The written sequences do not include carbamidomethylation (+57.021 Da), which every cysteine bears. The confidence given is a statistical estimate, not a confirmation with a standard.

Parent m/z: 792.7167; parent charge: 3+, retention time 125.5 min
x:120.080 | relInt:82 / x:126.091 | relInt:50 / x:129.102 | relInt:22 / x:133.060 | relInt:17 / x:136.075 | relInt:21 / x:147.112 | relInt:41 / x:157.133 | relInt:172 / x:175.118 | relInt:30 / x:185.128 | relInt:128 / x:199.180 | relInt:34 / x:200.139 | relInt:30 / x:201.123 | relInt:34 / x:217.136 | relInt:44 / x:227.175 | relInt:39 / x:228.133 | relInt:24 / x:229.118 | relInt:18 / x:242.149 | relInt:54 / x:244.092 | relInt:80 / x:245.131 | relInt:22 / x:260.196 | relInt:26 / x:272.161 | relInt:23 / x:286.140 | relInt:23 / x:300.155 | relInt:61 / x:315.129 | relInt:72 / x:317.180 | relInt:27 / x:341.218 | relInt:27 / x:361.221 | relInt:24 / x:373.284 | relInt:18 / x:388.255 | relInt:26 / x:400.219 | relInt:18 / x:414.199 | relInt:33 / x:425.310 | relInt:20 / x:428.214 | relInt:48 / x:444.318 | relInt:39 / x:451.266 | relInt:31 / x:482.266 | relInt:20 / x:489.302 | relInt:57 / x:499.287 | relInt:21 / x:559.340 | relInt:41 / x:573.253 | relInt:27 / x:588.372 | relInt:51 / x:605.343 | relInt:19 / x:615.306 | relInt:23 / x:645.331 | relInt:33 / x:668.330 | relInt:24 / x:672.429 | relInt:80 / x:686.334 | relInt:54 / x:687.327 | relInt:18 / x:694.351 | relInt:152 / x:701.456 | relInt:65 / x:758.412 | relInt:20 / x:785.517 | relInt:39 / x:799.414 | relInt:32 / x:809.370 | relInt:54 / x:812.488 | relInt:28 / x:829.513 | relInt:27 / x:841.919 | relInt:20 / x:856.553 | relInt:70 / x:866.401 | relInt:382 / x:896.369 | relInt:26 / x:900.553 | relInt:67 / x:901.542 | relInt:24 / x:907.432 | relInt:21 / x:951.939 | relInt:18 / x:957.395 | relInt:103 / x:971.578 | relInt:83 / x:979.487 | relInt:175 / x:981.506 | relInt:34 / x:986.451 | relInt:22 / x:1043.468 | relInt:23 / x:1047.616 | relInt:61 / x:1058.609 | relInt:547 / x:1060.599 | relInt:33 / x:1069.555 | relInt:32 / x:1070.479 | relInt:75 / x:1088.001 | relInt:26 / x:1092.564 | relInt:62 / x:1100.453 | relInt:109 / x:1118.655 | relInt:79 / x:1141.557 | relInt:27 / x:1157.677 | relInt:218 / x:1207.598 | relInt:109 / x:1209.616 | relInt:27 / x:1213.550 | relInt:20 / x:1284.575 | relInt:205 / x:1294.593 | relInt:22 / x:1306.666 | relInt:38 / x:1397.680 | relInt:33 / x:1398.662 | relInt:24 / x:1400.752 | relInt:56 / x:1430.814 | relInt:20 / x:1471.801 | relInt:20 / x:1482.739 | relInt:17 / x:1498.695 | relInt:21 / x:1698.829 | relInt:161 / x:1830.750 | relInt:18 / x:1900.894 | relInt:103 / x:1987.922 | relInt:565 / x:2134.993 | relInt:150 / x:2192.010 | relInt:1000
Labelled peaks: {"y1 +R": 175.12, "y3 +YL": 451.27, "y5 +NE": 694.35, "y6 +D": 809.37, "y7 +G": 866.40, "y8 +L": 979.49, "y9 +L": 1092.56, "y10 +D": 1207.60, "y11 +V": 1306.67, "y14 +QE[Cation:Na]I": 1698.83, "y15(2+) +D": 907.43, "y16 +S": 1900.89, "y17 +S": 1987.92, "y18 +F": 2134.99, "y19 +G": 2192.01, "b2 +AL": 185.13, "b3 +G": 242.15, "b9": 957.40, "b10 +I": 1070.48, "b12 +VD": 1284.58, "y11-NH3(2+)": 645.33, "y19-NH3(2+)": 1088.00, "a2": 157.13, "int. LL-CO": 199.18, "int. DL-CO": 201.12, "int. LL": 227.18, "int. DL": 229.12, "int. DQ": 244.09, "int. LGD": 286.14, "immonium F": 120.08, "immonium Y": 136.08}
First choice: ALGFSSDQEIVDLLGDNEYLR plus a sodium ion in place of a proton (+21.982 Da), site not determined (fairly confident)
Protein: DNA-directed RNA polymerase subunit beta (rpoB, Q932F8)
Taxon: Staphylococcus aureus
Measured neutral mass: 2375.128 Da

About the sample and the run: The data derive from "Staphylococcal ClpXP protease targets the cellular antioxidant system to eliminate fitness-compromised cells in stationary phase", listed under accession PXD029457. The sample under study is from Staphylococcus aureus. Cleavage enzyme: trypsin. Analysis was carried out on Orbitrap Fusion Lumos.